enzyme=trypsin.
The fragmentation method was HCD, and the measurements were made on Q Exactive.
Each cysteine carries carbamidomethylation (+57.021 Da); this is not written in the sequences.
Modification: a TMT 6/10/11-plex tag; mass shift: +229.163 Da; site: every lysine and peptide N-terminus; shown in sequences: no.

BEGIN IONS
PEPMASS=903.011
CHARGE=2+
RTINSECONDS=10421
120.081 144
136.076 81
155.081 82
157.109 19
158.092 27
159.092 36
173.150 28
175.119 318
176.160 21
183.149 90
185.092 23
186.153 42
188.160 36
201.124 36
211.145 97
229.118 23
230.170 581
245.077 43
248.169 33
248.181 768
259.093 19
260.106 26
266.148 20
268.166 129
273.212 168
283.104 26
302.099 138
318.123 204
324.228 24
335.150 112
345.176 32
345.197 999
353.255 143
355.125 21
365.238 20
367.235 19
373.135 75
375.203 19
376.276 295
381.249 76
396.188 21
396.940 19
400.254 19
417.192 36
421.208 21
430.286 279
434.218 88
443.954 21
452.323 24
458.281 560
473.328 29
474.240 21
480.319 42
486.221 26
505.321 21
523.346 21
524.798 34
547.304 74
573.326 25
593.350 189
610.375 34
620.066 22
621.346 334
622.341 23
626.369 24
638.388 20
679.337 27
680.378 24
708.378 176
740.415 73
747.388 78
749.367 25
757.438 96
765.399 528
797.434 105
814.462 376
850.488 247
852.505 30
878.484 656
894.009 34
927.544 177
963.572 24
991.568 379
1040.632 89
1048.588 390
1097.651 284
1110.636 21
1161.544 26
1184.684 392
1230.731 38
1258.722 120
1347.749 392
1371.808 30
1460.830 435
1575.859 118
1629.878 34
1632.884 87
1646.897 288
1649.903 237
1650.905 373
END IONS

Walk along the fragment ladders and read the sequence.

The precursor at m/z 903.011 with charge 2+ has a neutral mass of 1804.007 Da.

Starting from water plus a proton (19.018), the y series reads from the C-terminus:
y1 175.119: +156.101 = R
y2 335.150: +160.031 = C(+57.02)
y3 434.218: +99.068 = V
y4 547.304: +113.086 = L/I
y6 757.438: +210.134 = perhaps L/I + P (order unknown)
y7 814.462: +57.024 = G
y8 927.544: +113.082 = L/I
y9 1040.632: +113.088 = L/I
y10 1097.651: +57.019 = G
y11 1184.684: +87.033 = S
y12 1347.749: +163.065 = Y
y13 1460.830: +113.081 = L/I
Last y ion to MH+: 344.18 = D with the terminal +229.16

From the N-terminus, the b series, with one proton (1.007) as its origin:
b1 345.197: +344.190 = D with the terminal +229.16
b2 458.281: +113.084 = L/I
b3 621.346: +163.065 = Y
b4 708.378: +87.032 = S
b5 765.399: +57.021 = G
b6 878.484: +113.085 = L/I
b7 991.568: +113.084 = L/I
b8 1048.588: +57.020 = G
b10 1258.722: +210.134 = perhaps L/I + P (order unknown)
b11 1371.808: +113.086 = L/I
MH+ less water exceeds the last b ion by 415.20, corresponding to a gap (residues unknown)

From these steps alone: DLYSGLLG[210.134 Da]LVCR. Read L as L or I.

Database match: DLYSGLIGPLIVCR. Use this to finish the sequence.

- PL: calculated 210.137, observed 210.134
The whole peptide comes to 1804.012 Da, against 1804.007 measured.

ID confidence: 0.99
Peak identities:
mz,ion
175.119,y1
335.150,y2
434.218,y3
547.304,y4
757.438,y6
814.462,y7
927.544,y8
1040.632,y9
1097.651,y10
1184.684,y11
1347.749,y12
1460.830,y13
345.197,b1
458.281,b2
621.346,b3
708.378,b4
765.399,b5
878.484,b6
991.568,b7
1048.588,b8
1258.722,b10
1371.808,b11
157.109,y1-H2O
158.092,y1-NH3
318.123,y2-NH3
417.192,y3-NH3
740.415,y6-NH3
797.434,y7-NH3
747.388,b5-H2O
430.286,a2
593.350,a3
680.378,a4
850.488,a6
963.572,a7
1230.731,a10
894.009,precursor-H2O 2+
155.081,internal GP
183.149,internal PL-CO
211.145,internal PL
260.106,internal VC
268.166,internal IGP
324.228,internal PLI
381.249,internal LIGP
421.208,internal LYSG
136.076,imm Y
230.170,cleaved tag